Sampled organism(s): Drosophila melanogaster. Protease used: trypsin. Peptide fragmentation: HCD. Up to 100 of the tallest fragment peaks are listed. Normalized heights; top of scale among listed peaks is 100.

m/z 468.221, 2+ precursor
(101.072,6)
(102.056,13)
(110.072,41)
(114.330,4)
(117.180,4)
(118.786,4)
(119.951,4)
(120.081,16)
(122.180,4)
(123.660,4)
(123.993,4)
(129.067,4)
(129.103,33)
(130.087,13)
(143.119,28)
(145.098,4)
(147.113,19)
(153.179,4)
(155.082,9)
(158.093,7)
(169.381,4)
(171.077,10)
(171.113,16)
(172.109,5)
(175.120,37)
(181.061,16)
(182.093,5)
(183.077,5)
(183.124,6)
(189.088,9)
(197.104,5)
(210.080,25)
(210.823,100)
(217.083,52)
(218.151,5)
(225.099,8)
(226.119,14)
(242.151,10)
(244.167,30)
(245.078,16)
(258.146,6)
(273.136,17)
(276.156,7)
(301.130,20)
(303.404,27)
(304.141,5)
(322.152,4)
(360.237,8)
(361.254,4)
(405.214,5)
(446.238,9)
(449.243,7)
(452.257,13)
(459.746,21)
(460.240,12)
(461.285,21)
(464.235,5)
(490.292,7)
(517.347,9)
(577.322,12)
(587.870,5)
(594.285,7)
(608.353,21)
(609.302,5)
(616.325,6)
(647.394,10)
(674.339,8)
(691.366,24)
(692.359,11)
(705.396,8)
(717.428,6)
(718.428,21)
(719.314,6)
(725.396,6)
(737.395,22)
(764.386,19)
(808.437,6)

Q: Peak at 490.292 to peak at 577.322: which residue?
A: Gap 87.030: serine (S), residue mass 87.032.

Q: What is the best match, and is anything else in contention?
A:
#1 DENSTLEK (confidence 0.98)

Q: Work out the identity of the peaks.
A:
y1	147.113
y2	276.156
y4	490.292
y5	577.322
y6	691.366
b2	245.078
y1-H2O	129.103
y1-NH3	130.087
y2-H2O	258.146
y6-NH3	674.339
a2	217.083
imm E	102.056